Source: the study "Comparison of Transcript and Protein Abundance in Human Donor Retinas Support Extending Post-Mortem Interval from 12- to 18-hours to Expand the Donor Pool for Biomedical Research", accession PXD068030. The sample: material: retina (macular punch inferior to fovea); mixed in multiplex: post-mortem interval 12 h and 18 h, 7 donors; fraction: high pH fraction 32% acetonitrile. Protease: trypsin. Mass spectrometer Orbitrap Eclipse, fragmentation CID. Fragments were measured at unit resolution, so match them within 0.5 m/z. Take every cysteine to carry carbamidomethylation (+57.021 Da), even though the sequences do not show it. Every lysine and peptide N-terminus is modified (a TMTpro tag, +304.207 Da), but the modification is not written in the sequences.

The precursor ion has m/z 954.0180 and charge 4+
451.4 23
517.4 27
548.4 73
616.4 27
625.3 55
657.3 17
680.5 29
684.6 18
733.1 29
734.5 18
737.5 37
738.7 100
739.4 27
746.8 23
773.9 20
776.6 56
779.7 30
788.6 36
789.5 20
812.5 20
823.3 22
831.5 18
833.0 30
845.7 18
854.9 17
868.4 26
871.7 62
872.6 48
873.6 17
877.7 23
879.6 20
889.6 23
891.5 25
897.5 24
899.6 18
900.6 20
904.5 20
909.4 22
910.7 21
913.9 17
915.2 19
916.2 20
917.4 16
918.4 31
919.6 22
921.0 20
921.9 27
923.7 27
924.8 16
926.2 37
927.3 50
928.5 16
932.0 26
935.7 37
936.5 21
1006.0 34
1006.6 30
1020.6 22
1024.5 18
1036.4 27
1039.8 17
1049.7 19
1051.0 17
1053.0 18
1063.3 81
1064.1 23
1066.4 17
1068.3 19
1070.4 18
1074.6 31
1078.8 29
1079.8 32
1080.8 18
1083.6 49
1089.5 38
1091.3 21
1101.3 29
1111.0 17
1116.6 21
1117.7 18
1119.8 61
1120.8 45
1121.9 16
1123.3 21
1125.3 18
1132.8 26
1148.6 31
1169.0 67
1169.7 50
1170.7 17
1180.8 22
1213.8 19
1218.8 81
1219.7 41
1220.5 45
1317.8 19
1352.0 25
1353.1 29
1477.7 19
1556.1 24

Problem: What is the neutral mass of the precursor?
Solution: That works out to 3812.043 Da: (m/z − 1.00728) × 4.

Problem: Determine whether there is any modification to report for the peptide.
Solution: No modifications to list.

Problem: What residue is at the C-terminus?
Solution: Lysine, K.

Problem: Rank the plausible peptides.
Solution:
- IVTGTDEQTQVVLNCDALSHFPALLTHPK (prob. 0.99)

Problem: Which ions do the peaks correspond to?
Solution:
1218.8  y19^2+
1063.3  y16^2+
548.4  y2
1169.0  y18^2+
1119.8  y17^2+
776.6  b5
1083.6  y7
1089.5  b27^3+
926.2  y14^2+
1006.0  y15^2+
1148.6  b8
733.1  y10^2+
517.4  b2
891.5  b6
451.4  y1
1020.6  b7
1180.8  y8
899.6  y5
1039.8  b16^2+

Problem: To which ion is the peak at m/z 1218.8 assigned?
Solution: The annotation at m/z 1218.8 is y19^2+, which stands for the last 19 residues (VVLNCDALSHFPALLTHPK), charge 2+.

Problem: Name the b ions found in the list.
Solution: b2, b5, b6, b7, b8, b16 and b27.

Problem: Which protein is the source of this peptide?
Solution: Importin subunit alpha-3 (KPNA4, O00629), residues 311 to 339.

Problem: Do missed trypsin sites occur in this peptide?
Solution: There are none.